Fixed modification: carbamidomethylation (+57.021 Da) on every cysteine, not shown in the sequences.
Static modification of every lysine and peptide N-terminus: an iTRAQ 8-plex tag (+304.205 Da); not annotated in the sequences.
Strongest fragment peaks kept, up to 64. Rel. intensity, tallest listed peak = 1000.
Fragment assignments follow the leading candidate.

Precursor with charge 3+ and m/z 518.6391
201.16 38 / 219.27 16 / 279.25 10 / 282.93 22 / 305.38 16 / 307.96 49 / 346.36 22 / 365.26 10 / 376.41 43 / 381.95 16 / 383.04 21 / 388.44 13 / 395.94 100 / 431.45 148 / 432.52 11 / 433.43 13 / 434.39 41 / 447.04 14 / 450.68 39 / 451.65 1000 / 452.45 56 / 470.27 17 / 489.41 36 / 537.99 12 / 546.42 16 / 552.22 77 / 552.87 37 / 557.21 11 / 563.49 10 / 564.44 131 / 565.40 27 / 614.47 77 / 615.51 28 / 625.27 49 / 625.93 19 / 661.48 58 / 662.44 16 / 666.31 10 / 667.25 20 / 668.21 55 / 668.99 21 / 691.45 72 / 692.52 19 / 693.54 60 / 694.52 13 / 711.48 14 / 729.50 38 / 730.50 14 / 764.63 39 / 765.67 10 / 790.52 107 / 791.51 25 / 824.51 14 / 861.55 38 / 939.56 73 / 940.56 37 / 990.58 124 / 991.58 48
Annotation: 451.65 is y1 +K, 564.44 is y2 +L, 282.93 is y2^2, 693.54 is y3 +E, 764.63 is y4 +A, 383.04 is y4^2, 691.45 is b3 +EQE, 790.52 is b4 +V, 395.94 is b4^2, 861.55 is b5 +A, 431.45 is b5^2, 990.58 is b6 +E, 452.45 is y1 iso1, 565.40 is y2 iso1, 692.52 is b3 iso1, 694.52 is y3 iso1, 765.67 is y4 iso1, 791.51 is b4 iso1, 991.58 is b6 iso1
Sequences that fit:
1) EQEVAELK (very high)
Modifications: only the fixed ones | Formula: C54[13C]14H116N16[15N]2O22 | Calculated mass: 1552.8922 Da | Intensity explained: 65% | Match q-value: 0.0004 | Neutral mass: 1552.895 Da | Residues whose order the peaks leave open: E1-E3

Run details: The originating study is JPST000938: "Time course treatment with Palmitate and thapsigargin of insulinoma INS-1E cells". The sample is from Rattus rattus. The sample: material: INS-1E insulinoma cells; strain: INS-1E. The proteins had been digested by trypsin. MS instrument: LTQ Orbitrap Velos | fragmentation: CID. MS2 resolution: low (0.5 m/z tolerance).